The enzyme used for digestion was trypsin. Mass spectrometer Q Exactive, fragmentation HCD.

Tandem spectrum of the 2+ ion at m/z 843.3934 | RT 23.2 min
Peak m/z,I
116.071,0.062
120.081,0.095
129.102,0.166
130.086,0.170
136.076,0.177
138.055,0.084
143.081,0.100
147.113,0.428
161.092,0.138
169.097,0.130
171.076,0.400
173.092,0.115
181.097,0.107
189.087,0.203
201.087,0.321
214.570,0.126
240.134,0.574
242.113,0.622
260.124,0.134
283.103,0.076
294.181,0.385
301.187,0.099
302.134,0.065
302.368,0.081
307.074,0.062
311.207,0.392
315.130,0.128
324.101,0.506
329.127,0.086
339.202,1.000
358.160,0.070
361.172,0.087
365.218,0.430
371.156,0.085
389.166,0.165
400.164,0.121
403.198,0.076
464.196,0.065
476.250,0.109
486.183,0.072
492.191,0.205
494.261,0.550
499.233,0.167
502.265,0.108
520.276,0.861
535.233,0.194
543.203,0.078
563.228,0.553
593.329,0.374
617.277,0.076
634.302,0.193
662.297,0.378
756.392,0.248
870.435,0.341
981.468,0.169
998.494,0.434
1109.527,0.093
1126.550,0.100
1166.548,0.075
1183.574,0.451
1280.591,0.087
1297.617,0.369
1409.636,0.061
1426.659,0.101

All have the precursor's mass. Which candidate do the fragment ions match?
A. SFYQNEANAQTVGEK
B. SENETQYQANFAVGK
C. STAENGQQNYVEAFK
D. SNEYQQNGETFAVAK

Best fit: C
The counts of b and y ions that match are 1 for A, 1 for B, 15 for C and 1 for D.

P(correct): 0.99
Marked peaks: 242.113 [b3-H2O], 494.261 [y4], 1183.574 [y10], 998.494 [y8], 365.218 [y3], 147.113 [y1], 171.076 [b2-H2O], 294.181 [y2], 593.329 [y5], 1297.617 [y11], 870.435 [y7], 201.087 [internal AE], 756.392 [y6], 189.087 [b2], 136.076 [Y immonium], 130.086 [y1-NH3], 981.468 [y8-NH3], 129.102 [y1-H2O], 389.166 [b4], 161.092 [a2], 260.124 [b3], 315.130 [internal AEN], 173.092 [internal TA], 476.250 [y4-H2O], 1426.659 [y12], 1126.550 [y9], 120.081 [F immonium], 1109.527 [y9-NH3], 1280.591 [y11-NH3], 361.172 [a4], 371.156 [b4-H2O], 543.203 [b6-NH3], 1166.548 [y10-NH3], 486.183 [b5-NH3], 302.134 [internal TAE], 1409.636 [y12-NH3]